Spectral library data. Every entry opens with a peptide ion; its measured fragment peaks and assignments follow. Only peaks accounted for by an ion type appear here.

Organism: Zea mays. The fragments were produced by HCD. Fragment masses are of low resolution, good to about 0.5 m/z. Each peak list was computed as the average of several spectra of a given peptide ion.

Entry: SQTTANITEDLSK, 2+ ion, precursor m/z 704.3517
1193.63 (396) y11 iso1; 1192.64 (880) y11; 1092.57 (253) y10 iso1; 1091.61 (596) y10; 991.62 (314) y9 iso1;
990.63 (513) y9; 919.58 (533) y8; 805.50 (416) y7; 695.41 (311) parent-H2O++; 693.43 (290) y6 iso1;
692.43 (785) y6; 591.42 (250) y5; 462.37 (356) y4; 400.26 (290) b4-H2O; 347.34 (269) y3;
317.16 (203) b3; 299.18 (221) b3-H2O; 234.15 (318) y2; 216.11 (999) b2; 199.18 (399) b2-NH3;
147.10 (484) y1
Certainty: 99%